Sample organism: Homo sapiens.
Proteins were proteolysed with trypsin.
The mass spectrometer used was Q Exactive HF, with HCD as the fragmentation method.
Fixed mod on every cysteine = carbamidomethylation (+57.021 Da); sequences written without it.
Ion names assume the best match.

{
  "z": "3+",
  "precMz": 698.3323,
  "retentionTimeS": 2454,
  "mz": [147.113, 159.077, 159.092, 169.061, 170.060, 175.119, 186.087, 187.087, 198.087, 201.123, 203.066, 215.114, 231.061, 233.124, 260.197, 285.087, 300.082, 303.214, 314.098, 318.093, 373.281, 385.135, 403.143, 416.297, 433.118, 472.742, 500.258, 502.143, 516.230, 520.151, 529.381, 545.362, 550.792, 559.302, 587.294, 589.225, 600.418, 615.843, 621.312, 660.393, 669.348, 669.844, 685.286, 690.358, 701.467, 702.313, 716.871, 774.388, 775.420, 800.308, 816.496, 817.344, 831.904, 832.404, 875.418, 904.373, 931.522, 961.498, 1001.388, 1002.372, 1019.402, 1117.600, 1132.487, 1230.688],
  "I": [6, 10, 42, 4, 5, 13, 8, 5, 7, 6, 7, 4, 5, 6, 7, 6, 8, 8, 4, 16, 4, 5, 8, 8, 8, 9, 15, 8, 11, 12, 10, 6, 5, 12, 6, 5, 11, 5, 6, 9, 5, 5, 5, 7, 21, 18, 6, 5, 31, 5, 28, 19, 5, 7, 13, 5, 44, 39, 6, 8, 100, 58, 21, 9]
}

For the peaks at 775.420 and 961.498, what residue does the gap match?
The gap equals 186.078 and corresponds to tryptophan (W), which has a residue mass of 186.079.

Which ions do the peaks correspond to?
147.113 is y1 | 260.197 is y2 | 373.281 is y3 | 545.362 is y5 | 660.393 is y6 | 775.420 is y7 | 961.498 is y8 | 500.258 is b5 | 587.294 is b6 | 702.313 is b7 | 817.344 is b8 | 904.373 is b9 | 1019.402 is b10 | 1132.487 is b11 | 472.742 is y8-NH3^2+ | 685.286 is b7-NH3 | 1001.388 is b10-H2O | 1002.372 is b10-NH3 | 159.077 is int GT | 186.087 is int GQ | 203.066 is int SD | 231.061 is int DD | 300.082 is int SDD-H2O | 318.093 is int SDD | 403.143 is int DDTA | 433.118 is int DDSD | 159.092 is imm(W)

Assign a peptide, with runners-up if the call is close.
RGTGQSDDSDIWDDTALIK
Confidence: 99%